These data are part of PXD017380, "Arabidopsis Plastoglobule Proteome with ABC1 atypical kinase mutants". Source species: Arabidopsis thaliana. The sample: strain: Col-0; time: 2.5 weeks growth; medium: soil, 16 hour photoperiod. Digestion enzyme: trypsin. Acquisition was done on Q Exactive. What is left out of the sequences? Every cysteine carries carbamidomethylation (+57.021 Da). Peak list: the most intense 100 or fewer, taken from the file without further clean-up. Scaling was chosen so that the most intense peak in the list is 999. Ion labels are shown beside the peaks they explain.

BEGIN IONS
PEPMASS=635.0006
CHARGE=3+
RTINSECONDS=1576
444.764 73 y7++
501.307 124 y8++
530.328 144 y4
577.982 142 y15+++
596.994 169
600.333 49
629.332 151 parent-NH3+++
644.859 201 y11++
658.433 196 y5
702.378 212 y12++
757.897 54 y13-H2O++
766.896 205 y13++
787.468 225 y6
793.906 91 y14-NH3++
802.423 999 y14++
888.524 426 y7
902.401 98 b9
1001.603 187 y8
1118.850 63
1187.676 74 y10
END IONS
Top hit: NGKAEDTGELTEKEIIR
How sure: very strong
Next best: -
PTMs: none
Precursor mass error: +5.5 ppm
Bonds covered: 11 of 16
Measured neutral mass: 1901.980 Da
Residues whose order the peaks leave open: N1-G2, G8-E9, E14-R17